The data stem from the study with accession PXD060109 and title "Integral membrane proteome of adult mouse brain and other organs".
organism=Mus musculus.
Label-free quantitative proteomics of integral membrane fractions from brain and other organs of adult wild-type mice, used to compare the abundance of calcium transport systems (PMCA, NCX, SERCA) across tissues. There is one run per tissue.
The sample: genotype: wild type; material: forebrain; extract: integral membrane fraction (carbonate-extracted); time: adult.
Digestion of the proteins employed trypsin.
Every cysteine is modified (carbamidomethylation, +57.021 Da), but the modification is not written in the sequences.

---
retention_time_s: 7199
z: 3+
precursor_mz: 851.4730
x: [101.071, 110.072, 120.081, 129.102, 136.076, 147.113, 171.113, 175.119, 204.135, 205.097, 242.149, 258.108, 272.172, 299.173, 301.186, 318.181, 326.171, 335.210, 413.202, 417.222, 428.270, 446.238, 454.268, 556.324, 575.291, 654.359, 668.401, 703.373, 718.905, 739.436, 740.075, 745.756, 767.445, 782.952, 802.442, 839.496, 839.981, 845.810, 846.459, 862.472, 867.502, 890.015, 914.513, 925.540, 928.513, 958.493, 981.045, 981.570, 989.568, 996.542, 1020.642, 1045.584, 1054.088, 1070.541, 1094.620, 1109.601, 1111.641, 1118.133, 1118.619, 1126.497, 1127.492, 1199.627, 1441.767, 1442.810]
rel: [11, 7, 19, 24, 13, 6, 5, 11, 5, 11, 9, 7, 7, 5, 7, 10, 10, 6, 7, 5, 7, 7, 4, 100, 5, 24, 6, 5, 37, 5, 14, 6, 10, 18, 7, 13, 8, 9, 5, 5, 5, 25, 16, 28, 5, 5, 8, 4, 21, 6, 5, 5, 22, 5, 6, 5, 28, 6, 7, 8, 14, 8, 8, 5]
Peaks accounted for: {"175.119": "y1", "272.172": "y2", "428.270": "y3", "802.442": "y6", "1111.641": "y9", "556.324": "y9++", "718.905": "y12++", "782.952": "y13++", "839.496": "y14++", "890.015": "y15++", "925.540": "y16++", "989.568": "y17++", "1054.088": "y18++", "205.097": "b2", "318.181": "b3", "446.238": "b4", "1441.767": "b13", "1094.620": "y9-NH3", "981.045": "y17-NH3++", "1045.584": "y18-NH3++", "1109.601": "y19-NH3++", "171.113": "int. GL", "242.149": "int. LQ", "258.108": "int. QE", "299.173": "int. GLQ", "326.171": "int. PLD", "454.268": "int. KPLD", "101.071": "Imm-Q", "120.081": "Imm-F"}
Interpretation: FGLQEQATLKPLDPVLCTLRPR
Confidence: very strong, 99%
Modifications: only the fixed ones
Calculated monoisotopic mass: 2551.3945 Da
Precursor error: +1.1 ppm
Matched intensity: 62%
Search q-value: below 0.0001
Protein match: Cholesterol 24-hydroxylase (Cyp46a1, Q9WVK8)
Location: 468-489
Stretches of unproven order: F1-G2, P11-D13, P14-L16, C17-L19